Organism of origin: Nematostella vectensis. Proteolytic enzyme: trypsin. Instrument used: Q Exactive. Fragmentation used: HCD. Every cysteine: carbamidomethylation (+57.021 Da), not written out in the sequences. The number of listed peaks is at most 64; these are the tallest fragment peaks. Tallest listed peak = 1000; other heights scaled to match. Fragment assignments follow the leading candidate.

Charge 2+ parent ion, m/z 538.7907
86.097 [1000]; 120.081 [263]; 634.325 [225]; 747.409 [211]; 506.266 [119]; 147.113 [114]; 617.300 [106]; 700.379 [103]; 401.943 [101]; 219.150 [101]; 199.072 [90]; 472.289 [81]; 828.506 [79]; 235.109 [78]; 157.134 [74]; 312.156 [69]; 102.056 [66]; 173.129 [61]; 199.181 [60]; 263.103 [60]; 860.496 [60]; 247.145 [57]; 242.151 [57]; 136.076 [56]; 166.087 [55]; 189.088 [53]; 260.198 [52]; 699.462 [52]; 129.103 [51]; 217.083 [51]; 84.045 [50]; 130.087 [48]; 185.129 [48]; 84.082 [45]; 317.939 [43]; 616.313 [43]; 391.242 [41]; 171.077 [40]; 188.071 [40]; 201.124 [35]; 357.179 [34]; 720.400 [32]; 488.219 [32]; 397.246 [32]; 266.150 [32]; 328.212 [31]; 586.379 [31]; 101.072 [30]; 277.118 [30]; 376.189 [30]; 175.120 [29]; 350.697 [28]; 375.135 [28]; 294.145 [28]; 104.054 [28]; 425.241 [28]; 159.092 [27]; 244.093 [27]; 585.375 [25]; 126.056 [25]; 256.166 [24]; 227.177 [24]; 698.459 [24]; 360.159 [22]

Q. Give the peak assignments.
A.
mz,ion
86.097,immonium L/I
634.325,y_5
747.409,y_6
506.266,y_4
147.113,y_1
617.300,y_5-NH3
199.072,b_2-H2O
312.156,b_3-H2O
102.056,a_1
173.129,int. SL-CO
199.181,int. LL-CO
860.496,y_7
242.151,int. LQ
189.088,a_2
260.198,y_2
129.103,y_1-H2O
217.083,b_2
84.045,immonium E-H2O
130.087,y_1-NH3
84.082,immonium K-NH3
616.313,y_5-H2O
391.242,y_3
201.124,int. SL
357.179,int. LQD
488.219,int. LQDM
101.072,immonium Q
375.135,int. QDM
104.054,immonium M
425.241,b_4-H2O
244.093,int. QD
227.177,int. LL
360.159,int. DML

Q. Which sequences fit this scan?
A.
  ESLLQDMLK (secure)

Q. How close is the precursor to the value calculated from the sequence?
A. Calc. m/z 538.7864, error +7.9 ppm.

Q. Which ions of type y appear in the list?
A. y1, y2, y3, y4, y5, y6 and y7.

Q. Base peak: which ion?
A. At m/z 86.097 the ion is immonium L/I, which denotes the immonium ion of leucine or isoleucine.

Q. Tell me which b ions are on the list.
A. b2.